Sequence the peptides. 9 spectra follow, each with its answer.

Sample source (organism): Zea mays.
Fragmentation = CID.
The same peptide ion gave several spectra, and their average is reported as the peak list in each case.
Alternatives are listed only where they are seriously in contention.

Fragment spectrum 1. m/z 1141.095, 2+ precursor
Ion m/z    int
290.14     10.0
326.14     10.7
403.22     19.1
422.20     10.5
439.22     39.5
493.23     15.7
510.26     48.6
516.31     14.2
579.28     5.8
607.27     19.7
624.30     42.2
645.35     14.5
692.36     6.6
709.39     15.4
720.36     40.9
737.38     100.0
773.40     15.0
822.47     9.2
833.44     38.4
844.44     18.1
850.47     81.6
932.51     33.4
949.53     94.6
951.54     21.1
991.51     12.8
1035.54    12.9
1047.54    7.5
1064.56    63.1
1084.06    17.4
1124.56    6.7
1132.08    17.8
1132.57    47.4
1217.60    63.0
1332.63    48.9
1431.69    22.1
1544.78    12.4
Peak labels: y2 at 290.14; b3 at 326.14; y3 at 403.22; b4-NH3 at 422.20; b4 at 439.22; b5-NH3 at 493.23; b5 at 510.26; y4 at 516.31; b6-NH3 at 607.27; b6 at 624.30; y5 at 645.35; a7 at 709.39; b7-NH3 at 720.36; b7 at 737.38; y6 at 773.40; a8 at 822.47; b8-NH3 at 833.44; y7 at 844.44; b8 at 850.47; b9-NH3 at 932.51; b9 at 949.53; y8 at 991.51; y18²⁺ at 1035.54; b10-NH3 at 1047.54; b10 at 1064.56; y19²⁺ at 1084.06; precursor-H2O²⁺ at 1132.08; precursor-NH3²⁺ at 1132.57; y10 at 1217.60; y11 at 1332.63; y12 at 1431.69; y13 at 1544.78
Assignment: NPNLANLLVDPEFAQEIIDR
Conf.: near certain, 99%
Molecular formula: C101H161N27O33 | Cleavages seen: 17 of 19

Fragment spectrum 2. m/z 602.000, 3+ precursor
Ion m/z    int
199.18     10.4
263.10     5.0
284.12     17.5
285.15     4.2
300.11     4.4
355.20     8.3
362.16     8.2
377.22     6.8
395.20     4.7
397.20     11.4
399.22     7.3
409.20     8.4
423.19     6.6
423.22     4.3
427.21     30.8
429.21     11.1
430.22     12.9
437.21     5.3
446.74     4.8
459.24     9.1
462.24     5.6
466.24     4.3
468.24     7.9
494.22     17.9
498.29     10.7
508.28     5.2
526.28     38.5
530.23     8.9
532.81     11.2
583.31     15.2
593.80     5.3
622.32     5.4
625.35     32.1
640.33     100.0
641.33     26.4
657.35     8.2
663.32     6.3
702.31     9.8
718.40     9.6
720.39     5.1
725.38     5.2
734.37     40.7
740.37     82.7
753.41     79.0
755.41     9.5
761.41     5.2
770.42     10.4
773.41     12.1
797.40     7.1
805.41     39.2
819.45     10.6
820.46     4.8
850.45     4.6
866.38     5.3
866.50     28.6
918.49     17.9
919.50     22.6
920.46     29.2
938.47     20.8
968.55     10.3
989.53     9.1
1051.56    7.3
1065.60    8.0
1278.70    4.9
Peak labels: y3 at 355.20; y7²⁺ at 377.22; a4 at 399.22; b4-H2O at 409.20; internal GEVH at 423.19; b4 at 427.21; internal EVHA at 437.21; a5 at 498.29; b5 at 526.28; y10²⁺ at 532.81; y5 at 583.31; y6-H2O at 622.32; b6 at 625.35; y6 at 640.33; y6 isotope at 641.33; b7 at 740.37; y7 at 753.41; y15²⁺ at 797.40; y8 at 866.50; b9-H2O at 920.46; b9 at 938.47; b10 at 1051.56; y12 at 1278.70
Assignment: PLSEVVDPTLLGEVHAK
Conf.: near certain, 99%
Molecular formula: C81H134N20O26 | Cleavages seen: 10 of 16

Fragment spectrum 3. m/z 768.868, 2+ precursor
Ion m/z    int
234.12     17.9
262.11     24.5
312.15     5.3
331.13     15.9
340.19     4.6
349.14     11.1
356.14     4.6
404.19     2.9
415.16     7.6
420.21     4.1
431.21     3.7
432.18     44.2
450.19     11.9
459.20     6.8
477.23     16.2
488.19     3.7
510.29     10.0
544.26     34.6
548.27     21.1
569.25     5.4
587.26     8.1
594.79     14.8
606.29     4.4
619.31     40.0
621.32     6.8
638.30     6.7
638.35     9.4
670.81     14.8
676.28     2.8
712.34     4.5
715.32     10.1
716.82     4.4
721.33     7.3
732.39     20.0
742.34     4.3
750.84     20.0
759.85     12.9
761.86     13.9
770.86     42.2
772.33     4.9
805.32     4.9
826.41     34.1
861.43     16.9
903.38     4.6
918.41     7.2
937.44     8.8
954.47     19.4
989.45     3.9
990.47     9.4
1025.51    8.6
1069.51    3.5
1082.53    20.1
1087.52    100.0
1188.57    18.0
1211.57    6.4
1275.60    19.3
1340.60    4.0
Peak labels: a2 at 234.12; b2 at 262.11; b3-H2O at 331.13; b3 at 349.14; internal PEE at 356.14; y4 at 420.21; b4-H2O at 432.18; b4 at 450.19; y5 at 477.23; y11²⁺ at 544.26; y6 at 548.27; y12²⁺ at 594.79; y7 at 619.31; y13²⁺ at 638.30; b6 at 676.28; y8 at 732.39; precursor-H2O²⁺ at 759.85; b7 at 805.32; y9 at 861.43; b8 at 918.41; b9 at 989.45; y10 at 990.47; y11-H2O at 1069.51; y11 at 1087.52; y12 at 1188.57; y13 at 1275.60
Assignment: NFSTPEEIAAGTSGR
Conf.: near certain, 99%
Molecular formula: C64H101N19O25 | Cleavages seen: 10 of 14

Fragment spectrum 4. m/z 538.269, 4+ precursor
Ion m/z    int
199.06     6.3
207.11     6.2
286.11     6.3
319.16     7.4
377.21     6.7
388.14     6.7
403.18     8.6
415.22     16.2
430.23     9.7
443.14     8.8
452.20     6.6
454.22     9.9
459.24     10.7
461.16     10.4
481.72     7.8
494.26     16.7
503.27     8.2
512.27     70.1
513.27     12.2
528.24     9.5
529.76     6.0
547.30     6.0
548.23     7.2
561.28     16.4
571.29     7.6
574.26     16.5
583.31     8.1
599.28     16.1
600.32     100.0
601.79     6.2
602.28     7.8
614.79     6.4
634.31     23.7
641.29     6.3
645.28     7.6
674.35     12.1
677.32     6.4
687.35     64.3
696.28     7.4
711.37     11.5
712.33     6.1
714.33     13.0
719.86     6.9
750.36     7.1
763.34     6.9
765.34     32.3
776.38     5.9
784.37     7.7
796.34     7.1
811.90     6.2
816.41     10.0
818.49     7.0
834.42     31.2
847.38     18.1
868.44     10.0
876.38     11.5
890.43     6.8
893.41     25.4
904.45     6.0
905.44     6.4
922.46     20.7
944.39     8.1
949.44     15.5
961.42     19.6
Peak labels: b3 at 286.11; internal QHH at 403.18; y5 at 415.22; y6 at 512.27; y6 isotope at 513.27; b5 at 528.24; y7 at 583.31; b6 at 599.28; b11²⁺ at 614.79; b7-NH3 at 696.28; y8 at 711.37; y15²⁺ at 776.38; b14²⁺ at 784.37; y16²⁺ at 811.90; y17²⁺ at 868.44; y10-NH3 at 905.44; y10 at 922.46
Assignment: PGMELANIQHHPNQAPGPGGK
Conf.: very likely, 90%
Molecular formula: C92H144N30O28S | Cleavages seen: 9 of 20

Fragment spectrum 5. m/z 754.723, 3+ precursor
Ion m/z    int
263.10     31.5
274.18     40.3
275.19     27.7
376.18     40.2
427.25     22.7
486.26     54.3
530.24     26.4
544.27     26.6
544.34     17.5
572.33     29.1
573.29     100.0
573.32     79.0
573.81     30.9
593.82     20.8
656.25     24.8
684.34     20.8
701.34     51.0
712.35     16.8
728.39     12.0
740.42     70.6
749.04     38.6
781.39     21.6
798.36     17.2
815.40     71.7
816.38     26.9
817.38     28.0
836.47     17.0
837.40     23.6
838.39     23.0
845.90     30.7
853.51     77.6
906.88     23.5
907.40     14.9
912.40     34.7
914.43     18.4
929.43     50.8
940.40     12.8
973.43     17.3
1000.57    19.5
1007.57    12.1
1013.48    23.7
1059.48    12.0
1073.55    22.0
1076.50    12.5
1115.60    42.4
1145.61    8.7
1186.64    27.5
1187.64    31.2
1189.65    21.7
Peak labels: internal FD at 263.10; y2 at 274.18; internal LFD at 376.18; y4 at 486.26; y9-NH3²⁺ at 530.24; internal PALFD at 544.27; a5 at 544.34; b5 at 572.33; y5 at 573.29; y6-NH3 at 684.34; y6 at 701.34; b7 at 740.42; precursor-NH3³⁺ at 749.04; y7-NH3 at 798.36; y7 at 815.40; y15-NH3²⁺ at 837.40; y15²⁺ at 845.90; b8 at 853.51; y8-NH3 at 912.40; y8 at 929.43; b9 at 1000.57; y9-NH3 at 1059.48; y9 at 1076.50; b10 at 1115.60; b11 at 1186.64; b11 isotope at 1187.64
Assignment: LPTFLPALFDAFNNQSPDVR
Conf.: near certain, 99%
Molecular formula: C105H156N26O30 | Cleavages seen: 12 of 19

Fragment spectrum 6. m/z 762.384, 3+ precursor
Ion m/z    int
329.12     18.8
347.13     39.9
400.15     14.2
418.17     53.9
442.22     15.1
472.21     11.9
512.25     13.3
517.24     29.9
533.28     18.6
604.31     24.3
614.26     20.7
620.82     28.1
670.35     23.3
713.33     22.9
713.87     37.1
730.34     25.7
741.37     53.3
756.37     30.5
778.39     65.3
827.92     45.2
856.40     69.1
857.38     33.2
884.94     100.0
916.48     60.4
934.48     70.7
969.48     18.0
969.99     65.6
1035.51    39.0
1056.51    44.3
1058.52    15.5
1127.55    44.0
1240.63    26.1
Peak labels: b3-H2O at 329.12; b3 at 347.13; b4-H2O at 400.15; b4 at 418.17; internal VNVE at 442.22; b5 at 517.24; y5 at 533.28; y6 at 604.31; b6-NH3 at 614.26; y12²⁺ at 620.82; y13²⁺ at 670.35; y14²⁺ at 713.87; b7 at 730.34; y7 at 741.37; precursor-H2O³⁺ at 756.37; y15²⁺ at 778.39; y16²⁺ at 827.92; y8 at 856.40; y17²⁺ at 884.94; y18²⁺ at 934.48; y9 at 969.48; y19²⁺ at 969.99; y20²⁺ at 1035.51; y10 at 1056.51; y11 at 1127.55; y12 at 1240.63
Assignment: NTMAVNVESVIASIN[Deamidated]HAGAVMR
Conf.: near certain, 99%
Molecular formula: C95H161N29O32S2 | Cleavages seen: 16 of 21

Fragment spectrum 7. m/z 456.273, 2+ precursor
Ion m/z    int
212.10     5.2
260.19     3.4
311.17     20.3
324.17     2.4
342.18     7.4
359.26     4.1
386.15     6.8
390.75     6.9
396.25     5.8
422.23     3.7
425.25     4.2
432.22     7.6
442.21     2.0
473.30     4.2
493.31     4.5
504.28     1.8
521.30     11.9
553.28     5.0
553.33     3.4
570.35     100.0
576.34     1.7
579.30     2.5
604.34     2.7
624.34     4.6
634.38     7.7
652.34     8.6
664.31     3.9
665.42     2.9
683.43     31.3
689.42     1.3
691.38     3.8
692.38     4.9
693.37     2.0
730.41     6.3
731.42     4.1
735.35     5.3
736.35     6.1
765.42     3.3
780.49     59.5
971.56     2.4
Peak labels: internal PN at 212.10; y2 at 260.19; internal PNV at 311.17; b3-H2O at 324.17; b3 at 342.18; y3 at 359.26; y7²⁺ at 390.75; internal PLPN at 422.23; y4 at 473.30; internal PLPNV at 521.30; b5 at 553.28; y5-NH3 at 553.33; y5 at 570.35; a6 at 624.34; internal PLPNVI at 634.38; b6 at 652.34; y6 at 683.43; b7 at 765.42; y7 at 780.49
Assignment: MPLPNVIK
Conf.: near certain, 99%
Molecular formula: C42H74N10O10S | Cleavages seen: 7 of 7

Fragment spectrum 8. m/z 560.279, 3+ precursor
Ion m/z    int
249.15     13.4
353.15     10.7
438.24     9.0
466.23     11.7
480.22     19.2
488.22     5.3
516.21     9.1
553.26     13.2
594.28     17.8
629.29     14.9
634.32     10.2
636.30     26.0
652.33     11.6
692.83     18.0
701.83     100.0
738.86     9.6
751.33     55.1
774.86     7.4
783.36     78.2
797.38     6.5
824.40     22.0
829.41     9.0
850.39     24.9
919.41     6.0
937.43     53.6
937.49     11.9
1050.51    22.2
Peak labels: a2 at 249.15; internal GGTH at 353.15; y4 at 480.22; y11²⁺ at 594.28; b6 at 629.29; y6 at 636.30; y14-H2O²⁺ at 692.83; y14²⁺ at 701.83; y7 at 751.33; y15²⁺ at 783.36; b8 at 829.41; y8 at 850.39; y9-H2O at 919.41; y9 at 937.43; y10 at 1050.51
Assignment: LYGGTHLSVN[Deamidated]GVSSMR
Conf.: near certain, 99%
Molecular formula: C71H115N21O24S | Cleavages seen: 9 of 15

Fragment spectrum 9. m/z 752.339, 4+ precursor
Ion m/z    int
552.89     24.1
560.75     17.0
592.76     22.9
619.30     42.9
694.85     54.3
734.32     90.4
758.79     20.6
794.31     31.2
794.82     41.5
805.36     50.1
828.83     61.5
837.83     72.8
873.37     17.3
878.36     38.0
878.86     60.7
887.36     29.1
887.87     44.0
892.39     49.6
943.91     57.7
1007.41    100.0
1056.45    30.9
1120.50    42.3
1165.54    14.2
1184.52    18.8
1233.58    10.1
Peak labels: y11²⁺ at 560.75; b9²⁺ at 592.76; y6 at 619.30; y7 at 734.32; b12²⁺ at 758.79; b13²⁺ at 794.31; b13²⁺ isotope at 794.82; y8 at 805.36; b14-H2O²⁺ at 828.83; b14²⁺ at 837.83; b15-H2O²⁺ at 878.36; b15-NH3²⁺ at 878.86; b15²⁺ at 887.36; b15²⁺ isotope at 887.87; y9 at 892.39; b16²⁺ at 943.91; y10 at 1007.41; b8 at 1056.45; y11 at 1120.50; b9 at 1184.52; y12 at 1233.58
Assignment: LHFHDC[Carbamidomethyl]FVQGC[Carbamidomethyl]DASVLIDSADGNTAEK
Conf.: very likely, 90%
Molecular formula: C127H192N36O45S2 | Cleavages seen: 12 of 26